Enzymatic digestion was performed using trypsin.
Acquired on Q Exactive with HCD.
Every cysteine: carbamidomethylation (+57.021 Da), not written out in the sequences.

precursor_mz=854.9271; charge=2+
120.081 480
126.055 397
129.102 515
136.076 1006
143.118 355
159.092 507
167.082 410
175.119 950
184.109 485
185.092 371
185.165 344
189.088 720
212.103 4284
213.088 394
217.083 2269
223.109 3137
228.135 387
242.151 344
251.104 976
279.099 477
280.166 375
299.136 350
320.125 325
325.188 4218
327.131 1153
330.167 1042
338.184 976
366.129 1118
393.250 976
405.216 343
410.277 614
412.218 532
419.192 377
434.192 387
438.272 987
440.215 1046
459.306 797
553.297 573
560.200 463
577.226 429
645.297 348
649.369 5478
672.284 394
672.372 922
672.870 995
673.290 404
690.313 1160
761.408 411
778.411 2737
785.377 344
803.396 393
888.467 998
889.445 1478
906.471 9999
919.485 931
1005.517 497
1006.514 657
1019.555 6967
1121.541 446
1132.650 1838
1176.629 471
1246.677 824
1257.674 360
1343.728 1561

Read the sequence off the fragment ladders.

The precursor m/z of 854.9271 at charge 2+ translates to a neutral mass of 1707.840 Da.

y series, read from the C-terminus, beginning at water plus a proton (19.018):
y1 175.119: +156.101 = R
y2 338.184: +163.065 = Y
y 649.369: +311.185 = an open gap
y 778.411: +129.042 = E
y 906.471: +128.060 = Q
y 1019.555: +113.084 = L/I
y 1132.650: +113.095 = L/I
y 1246.677: +114.027 = N
y 1343.728: +97.051 = P
Interval from the last y ion to the full peptide (MH+): 365.12 = an open gap

b-ion ladder, read starting at the N-terminus, from a single proton (1.007):
b2 251.104: +250.097 = tentatively S + Y, order unknown
b3 366.129: +115.025 = D
b5 577.226: +211.097 = tentatively N + P, order unknown
b6 690.313: +113.087 = L/I
b7 803.396: +113.083 = L/I

These singly charged ions give only part of the sequence: {250.097}DPNLLQE{311.185}YR. Leu and Ile weigh the same, so both are written L.

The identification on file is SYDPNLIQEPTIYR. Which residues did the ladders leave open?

SY weighs 250.095, for the gap of 250.097.
PTI weighs 311.185, for the gap of 311.185.
The peptide's calculated mass is 1707.847 Da.

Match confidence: 0.99
Fragment assignments: 175.119 [y1] | 338.184 [y2] | 649.369 [y5] | 778.411 [y6] | 906.471 [y7] | 1019.555 [y8] | 1132.650 [y9] | 1246.677 [y10] | 1343.728 [y11] | 672.372 [y11 2+] | 251.104 [b2] | 366.129 [b3] | 577.226 [b5] | 690.313 [b6] | 803.396 [b7] | 888.467 [y7-H2O] | 889.445 [y7-NH3] | 560.200 [b5-NH3] | 673.290 [b6-NH3] | 223.109 [a2] | 184.109 [internal PN-CO] | 185.092 [internal DP-CO] | 212.103 [internal PN] | 213.088 [internal DP] | 228.135 [internal NL] | 242.151 [internal IQ] | 279.099 [internal YD] | 325.188 [internal PNL] | 327.131 [internal DPN] | 438.272 [internal PNLI] | 440.215 [internal DPNL] | 136.076 [imm(Y)] | 672.870 [y11 2+ iso1]